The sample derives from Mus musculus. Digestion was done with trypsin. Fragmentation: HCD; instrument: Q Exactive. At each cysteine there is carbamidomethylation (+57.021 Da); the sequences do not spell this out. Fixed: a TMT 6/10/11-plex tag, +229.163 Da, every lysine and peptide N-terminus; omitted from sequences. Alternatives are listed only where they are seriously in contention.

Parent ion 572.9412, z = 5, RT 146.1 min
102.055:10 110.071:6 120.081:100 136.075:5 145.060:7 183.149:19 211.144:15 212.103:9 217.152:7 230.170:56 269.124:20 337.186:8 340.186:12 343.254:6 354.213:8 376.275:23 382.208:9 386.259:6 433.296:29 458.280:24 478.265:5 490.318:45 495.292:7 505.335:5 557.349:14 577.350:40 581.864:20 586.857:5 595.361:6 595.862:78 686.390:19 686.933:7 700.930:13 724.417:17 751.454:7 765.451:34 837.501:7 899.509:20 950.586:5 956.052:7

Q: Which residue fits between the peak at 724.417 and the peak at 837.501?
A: The gap amounts to 113.084; the matching residue is leucine or isoleucine (L/I) at residue mass 113.084.

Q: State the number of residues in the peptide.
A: 20 residues in total.

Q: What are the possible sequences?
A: LDVEFKPLEPNGILLFSGGK
Confidence: secure
Competing matches: none found

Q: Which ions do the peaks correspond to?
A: 102.055: imm E, 120.081: imm F, 145.060: internal-SG, 183.149: internal-PL-CO, 211.144: internal-PL, 212.103: internal-PN, 217.152: y2++, 230.170: cleaved tag, 269.124: internal-PNG, 340.186: internal-PLE, 343.254: b1, 376.275: y1, 382.208: internal-PNGI, 433.296: y2, 458.280: b2, 490.318: y3, 495.292: internal-PNGIL, 505.335: internal-FK, 557.349: b3, 577.350: y4, 586.857: b6-H2O++, 595.862: b6++, 686.390: b4, 700.930: b8++, 724.417: y5, 765.451: b9++, 837.501: y6, 899.509: b12++, 950.586: y7, 956.052: b13++

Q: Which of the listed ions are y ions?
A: y1, y2, y3, y4, y5, y6 and y7.

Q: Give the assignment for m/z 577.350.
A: Identity of m/z 577.350: y4 - the last 4 residues (SGGK), charge 1+.

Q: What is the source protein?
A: Basement membrane-specific heparan sulfate proteoglycan core protein (Hspg2, Q05793), residues 3270 to 3289.

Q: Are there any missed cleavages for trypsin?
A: Count: 0.